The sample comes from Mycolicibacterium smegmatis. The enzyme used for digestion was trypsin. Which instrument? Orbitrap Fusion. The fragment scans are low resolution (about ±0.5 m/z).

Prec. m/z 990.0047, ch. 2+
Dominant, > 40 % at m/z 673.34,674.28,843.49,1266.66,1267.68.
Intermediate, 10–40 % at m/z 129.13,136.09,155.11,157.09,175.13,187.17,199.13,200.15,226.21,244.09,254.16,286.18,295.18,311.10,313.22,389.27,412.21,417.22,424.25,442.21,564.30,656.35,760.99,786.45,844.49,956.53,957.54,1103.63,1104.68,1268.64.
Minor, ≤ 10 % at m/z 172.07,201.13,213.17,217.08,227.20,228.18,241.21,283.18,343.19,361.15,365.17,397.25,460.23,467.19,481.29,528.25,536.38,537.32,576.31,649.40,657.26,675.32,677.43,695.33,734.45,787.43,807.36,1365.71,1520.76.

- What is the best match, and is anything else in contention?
  GVSSEPGVYFLGLPWQSR, 99%

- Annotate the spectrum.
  {"a2": 129.13, "Y immonium": 136.09, "b2": 157.09, "y1": 175.13, "b3-H2O": 226.21, "b3": 244.09, "b4-H2O": 313.22, "b5-H2O": 442.21, "b5": 460.23, "y4": 576.31, "y5-NH3": 656.35, "y5-NH3 isotope": 657.26, "y5": 673.34, "y5 isotope": 674.28, "b8-H2O": 695.33, "y6": 786.45, "y6 isotope": 787.43, "y7": 843.49, "y7 isotope": 844.49, "y8": 956.53, "y8 isotope": 957.54, "y9": 1103.63, "y10": 1266.66, "y11": 1365.71}

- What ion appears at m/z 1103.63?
  The ion observed at m/z 1103.63 is y9. It represents the last 9 residues (FLGLPWQSR), charge 1+.

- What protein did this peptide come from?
  Flavin-containing monooxygenase FMO (MSMEI_1641, I7FGZ2), residues 366 to 383.

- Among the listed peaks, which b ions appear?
  b2, b3 and b5.